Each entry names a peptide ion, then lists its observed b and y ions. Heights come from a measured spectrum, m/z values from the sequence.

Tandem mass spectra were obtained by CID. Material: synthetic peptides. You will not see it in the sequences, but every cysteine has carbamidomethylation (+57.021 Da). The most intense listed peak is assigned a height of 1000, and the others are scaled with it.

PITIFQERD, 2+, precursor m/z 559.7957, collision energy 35
211.144/170 <b2>
290.146/30 <y2>
312.192/170 <b3>
419.188/70 <y3>
425.276/90 <b4>
454.727/10 <y7 2+>
493.277/260 <b8 2+>
511.269/10 <y8 2+>
547.247/150 <y4>
572.344/20 <b5>
694.315/560 <y5>
700.403/40 <b6>
807.400/250 <y6>
829.445/20 <b7>
908.447/1000 <y7>
1021.531/40 <y8>

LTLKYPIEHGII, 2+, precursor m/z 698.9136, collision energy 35
215.139/10 <b2>
302.207/130 <y3>
328.223/10 <b3>
439.266/140 <y4>
456.318/100 <b4>
471.258/30 <y8 2+>
535.306/60 <y9 2+>
548.313/210 <b9 2+>
568.309/150 <y5>
576.824/840 <b10 2+>
591.848/190 <y10 2+>
619.381/570 <b5>
633.366/1000 <b11 2+>
642.372/160 <y11 2+>
681.393/260 <y6>
716.434/20 <b6>
778.446/330 <y7>
829.518/70 <b7>
941.509/400 <y8>
958.561/140 <b8>
1069.604/80 <y9>
1095.620/40 <b9>
1152.641/10 <b10>
1182.688/50 <y10>

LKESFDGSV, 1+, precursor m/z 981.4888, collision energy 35
371.229/80 <b3>
377.167/20 <y4>
458.261/90 <b4>
524.235/40 <y5>
605.329/310 <b5>
611.267/80 <y6>
720.356/1000 <b6>
740.310/110 <y7>
777.378/220 <b7>
864.410/750 <b8>
868.405/90 <y8>

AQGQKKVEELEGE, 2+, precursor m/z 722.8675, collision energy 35
257.124/50 <b3>
334.124/60 <y3>
370.724/20 <b7 2+>
385.183/90 <b4>
435.246/40 <b8 2+>
447.209/120 <y4>
466.732/20 <y8 2+>
499.767/90 <b9 2+>
513.278/60 <b5>
530.780/60 <y9 2+>
556.309/190 <b10 2+>
576.251/200 <y5>
594.809/130 <y10 2+>
620.830/1000 <b11 2+>
623.320/450 <y11 2+>
641.373/330 <b6>
649.341/550 <b12 2+>
687.349/160 <y12 2+>
705.294/660 <y6>
740.441/280 <b7>
804.362/40 <y7>
869.484/390 <b8>
932.457/250 <y8>
998.527/390 <b9>
1060.552/170 <y9>
1111.611/420 <b10>
1188.611/30 <y10>
1240.653/20 <b11>
1245.632/270 <y11>

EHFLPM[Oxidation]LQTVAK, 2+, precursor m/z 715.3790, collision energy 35
267.109/80 <b2>
414.177/240 <b3>
418.266/30 <y4>
442.720/20 <b7 2+>
452.252/20 <y8 2+>
508.794/220 <y9 2+>
527.261/170 <b4>
546.325/30 <y5>
557.273/20 <b9 2+>
582.328/30 <y10 2+>
606.808/30 <b10 2+>
624.314/50 <b5>
642.326/90 <b11 2+>
650.858/120 <y11 2+>
659.409/80 <y6>
771.349/20 <b6>
806.444/50 <y7>
884.433/50 <b7>
903.497/1000 <y8>
1012.492/10 <b8>
1016.581/190 <y9>
1113.540/10 <b9>
1163.649/260 <y10>
1212.608/10 <b10>
1283.645/20 <b11>

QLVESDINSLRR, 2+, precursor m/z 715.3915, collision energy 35
341.218/87 <b3>
379.735/696 <y6 2+>
470.261/87 <b4>
480.765/522 <y8 2+>
531.336/43 <y4>
545.286/87 <y9 2+>
594.820/130 <y10 2+>
628.336/261 <b11 2+>
645.379/43 <y5>
651.362/130 <y11 2+>
672.320/261 <b6>
758.463/1000 <y6>
899.447/87 <b8>
960.522/130 <y8>
1089.565/43 <y9>
1255.664/217 <b11>

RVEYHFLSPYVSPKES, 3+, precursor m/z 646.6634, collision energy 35
235.092/12 <y2>
256.177/12 <b2>
343.174/682 <b5 2+>
363.187/59 <y3>
385.219/177 <b3>
405.206/12 <y7 2+>
416.709/847 <b6 2+>
453.732/553 <y8 2+>
460.240/424 <y4>
473.251/553 <b7 2+>
497.248/153 <y9 2+>
516.767/835 <b8 2+>
547.272/271 <y5>
548.283/282 <b4>
553.790/12 <y10 2+>
565.293/106 <b9 2+>
627.324/47 <y11 2+>
685.342/600 <b5>
696.359/541 <b11 2+>
739.875/553 <b12 2+>
777.385/235 <y13 2+>
788.401/59 <b13 2+>
809.404/153 <y7>
832.410/141 <b6>
852.449/224 <b14 2+>
906.457/1000 <y8>
916.970/71 <b15 2+>
945.494/247 <b7>
993.489/612 <y9>
1032.526/400 <b8>
1106.573/188 <y10>
1253.641/59 <y11>
1478.743/24 <b12>

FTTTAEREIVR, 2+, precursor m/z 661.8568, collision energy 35
249.123/91 <b2>
274.187/73 <y2>
336.711/400 <y5 2+>
350.171/36 <b3>
387.271/382 <y3>
401.233/73 <y6 2+>
436.751/109 <y7 2+>
451.219/309 <b4>
468.725/55 <b8 2+>
487.275/182 <y8 2+>
516.314/291 <y4>
522.256/291 <b5>
525.267/73 <b9 2+>
537.799/309 <y9 2+>
574.801/309 <b10 2+>
588.323/182 <y10 2+>
651.298/91 <b6>
672.415/200 <y5>
801.458/146 <y6>
807.400/146 <b7>
872.495/182 <y7>
936.442/527 <b8>
973.543/73 <y8>
1049.526/345 <b9>
1074.590/36 <y9>
1148.595/1000 <b10>

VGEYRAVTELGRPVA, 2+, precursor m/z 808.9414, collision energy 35
286.176/20 <y3>
499.299/30 <y5>
584.844/10 <y11 2+>
588.306/10 <b11 2+>
605.304/40 <b5>
612.383/150 <y6>
666.357/1000 <b12 2+>
676.341/20 <b6>
714.883/10 <b13 2+>
730.896/10 <y13 2+>
741.425/40 <y7>
759.407/10 <y14 2+>
764.418/70 <b14 2+>
775.410/30 <b7>
842.473/60 <y8>
876.457/10 <b8>
941.541/50 <y9>
1005.500/160 <b9>
1012.579/120 <y10>
1118.584/30 <b10>
1175.605/30 <b11>

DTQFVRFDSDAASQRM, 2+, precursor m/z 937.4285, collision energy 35
492.209/20 <b4>
521.250/20 <y4>
592.287/10 <y5>
641.789/10 <b11 2+>
642.294/20 <y11 2+>
663.324/590 <y6>
747.378/30 <b6>
765.362/20 <y13 2+>
778.351/20 <y7>
829.391/30 <y14 2+>
862.903/70 <b15 2+>
865.383/350 <y8>
879.915/1000 <y15 2+>
894.447/60 <b7>
980.410/30 <y9>
1009.474/340 <b8>
1096.506/100 <b9>
1127.479/70 <y10>
1211.533/500 <b10>
1282.570/20 <b11>
1353.607/40 <b12>
1440.639/10 <b13>

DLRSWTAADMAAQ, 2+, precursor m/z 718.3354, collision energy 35
218.114/110 <y2>
289.151/90 <y3>
385.219/80 <b3>
420.191/90 <y4>
472.251/40 <b4>
508.743/20 <b9 2+>
535.218/210 <y5>
574.264/240 <b10 2+>
604.280/50 <y11 2+>
606.255/160 <y6>
609.782/710 <b11 2+>
645.301/1000 <b12 2+>
658.331/180 <b5>
660.822/30 <y12 2+>
677.292/150 <y7>
759.378/260 <b6>
778.340/140 <y8>
830.416/250 <b7>
901.453/520 <b8>
964.419/30 <y9>
1016.480/220 <b9>
1051.451/70 <y10>
1147.520/370 <b10>
1207.552/10 <y11>
1218.557/600 <b11>
1289.594/780 <b12>

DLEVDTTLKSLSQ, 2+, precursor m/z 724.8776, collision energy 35
229.118/63 <b2>
234.108/263 <y2>
347.193/21 <y3>
358.161/211 <b3>
388.729/84 <y7 2+>
434.225/179 <y4>
439.253/21 <y8 2+>
457.229/179 <b4>
496.767/11 <y9 2+>
508.269/21 <b9 2+>
546.301/21 <y10 2+>
551.785/21 <b10 2+>
562.320/589 <y5>
572.256/74 <b5>
608.327/42 <b11 2+>
610.822/189 <y11 2+>
651.843/232 <b12 2+>
667.364/95 <y12 2+>
673.304/232 <b6>
675.404/474 <y6>
774.352/189 <b7>
776.451/274 <y7>
877.499/274 <y8>
887.436/442 <b8>
992.526/505 <y9>
1015.531/221 <b9>
1091.594/242 <y10>
1102.563/95 <b10>
1215.647/1000 <b11>
1220.637/42 <y11>
1302.679/474 <b12>